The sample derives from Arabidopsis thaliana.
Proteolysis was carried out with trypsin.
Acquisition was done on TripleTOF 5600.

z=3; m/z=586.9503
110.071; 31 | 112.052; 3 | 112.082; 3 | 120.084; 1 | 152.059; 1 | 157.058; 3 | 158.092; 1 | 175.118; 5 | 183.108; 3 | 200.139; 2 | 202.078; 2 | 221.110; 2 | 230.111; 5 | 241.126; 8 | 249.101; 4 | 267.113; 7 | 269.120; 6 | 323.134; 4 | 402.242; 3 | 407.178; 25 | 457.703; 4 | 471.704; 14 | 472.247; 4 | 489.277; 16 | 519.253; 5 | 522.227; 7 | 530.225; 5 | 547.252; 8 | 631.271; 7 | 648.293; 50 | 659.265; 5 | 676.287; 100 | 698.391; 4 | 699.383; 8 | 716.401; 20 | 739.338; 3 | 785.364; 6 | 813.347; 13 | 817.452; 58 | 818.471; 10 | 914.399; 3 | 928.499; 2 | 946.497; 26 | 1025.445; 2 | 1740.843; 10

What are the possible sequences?
RESSSEHETQVSNIR 0.99

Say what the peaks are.
110.07 [imm. H], 158.09 [y(1)-NH3+], 175.12 [y(1)+], 230.11 [internal-TQ], 269.12 [b(2)-NH3+], 402.24 [y(3)+], 407.18 [b(7)++], 471.70 [b(8)++], 472.25 [y(4)-NH3+], 489.28 [y(4)+], 519.25 [a(5)+], 522.23 [b(9)++], 530.23 [b(5)-NH3+], 547.25 [b(5)+], 648.29 [a(6)+], 659.27 [b(6)-NH3+], 676.29 [b(6)+], 698.39 [y(6)-H2O+], 699.38 [y(6)-NH3+], 716.40 [y(6)+], 813.35 [b(7)+], 817.45 [y(7)+], 928.50 [y(8)-H2O+], 946.50 [y(8)+], 1025.45 [b(9)-H2O+]

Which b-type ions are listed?
b5, b6, b7, b8 and b9.